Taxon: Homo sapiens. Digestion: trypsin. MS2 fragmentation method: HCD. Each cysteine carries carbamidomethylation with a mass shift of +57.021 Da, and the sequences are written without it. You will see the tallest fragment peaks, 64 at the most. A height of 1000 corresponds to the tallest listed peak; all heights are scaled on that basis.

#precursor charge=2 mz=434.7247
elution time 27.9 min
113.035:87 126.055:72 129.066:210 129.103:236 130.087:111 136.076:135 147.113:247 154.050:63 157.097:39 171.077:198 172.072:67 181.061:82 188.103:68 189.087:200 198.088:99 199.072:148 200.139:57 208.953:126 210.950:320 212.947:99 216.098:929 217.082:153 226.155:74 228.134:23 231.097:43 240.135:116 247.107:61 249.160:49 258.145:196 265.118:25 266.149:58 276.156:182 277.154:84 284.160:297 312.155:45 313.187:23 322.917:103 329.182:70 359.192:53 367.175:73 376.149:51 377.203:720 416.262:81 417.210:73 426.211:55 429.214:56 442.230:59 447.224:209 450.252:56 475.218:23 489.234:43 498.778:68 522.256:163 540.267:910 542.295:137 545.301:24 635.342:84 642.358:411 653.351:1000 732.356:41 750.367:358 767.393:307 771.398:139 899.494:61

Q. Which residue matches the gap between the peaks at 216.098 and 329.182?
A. It works out to 113.084, which fits leucine or isoleucine (L/I) (residue mass 113.084).

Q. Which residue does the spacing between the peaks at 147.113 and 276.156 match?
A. The spacing comes out at 129.043. That corresponds to glutamine (Q) with deamidation, residue mass 129.043.

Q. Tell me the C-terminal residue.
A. Lysine, i.e. K.

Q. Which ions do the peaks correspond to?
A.
mz,ion
147.113,y1 +K
276.156,y2 +Q[Deamidated]
377.203,y3 +T
540.267,y4 +Y
653.351,y5 +I
767.393,y6 +N
216.098,b2 +TN
329.182,b3 +I
129.103,y1-H2O
130.087,y1-NH3
258.145,y2-H2O
359.192,y3-H2O
522.256,y4-H2O
635.342,y5-H2O
750.367,y6-NH3
198.088,b2-H2O
199.072,b2-NH3
312.155,b3-NH3
475.218,b4-NH3
188.103,a2
426.211,precursor-NH3²⁺
200.139,int(NI-CO)
228.134,int(NI)
231.097,int(TQ[Deamidated])
247.107,int(YT-H2O)
249.160,int(IY-CO)
265.118,int(YT)
277.154,int(IY)
136.076,immonium Y

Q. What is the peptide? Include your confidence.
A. {"TNIYTQ[Deamidated]K": 0.99}

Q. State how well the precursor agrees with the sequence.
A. Taking 434.7242 as the calculated m/z, the error equals +1.2 ppm.

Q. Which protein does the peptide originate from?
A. STING ER exit protein (STEEP1, Q9H5V9), residues 129 to 135.

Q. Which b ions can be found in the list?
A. b2 and b3.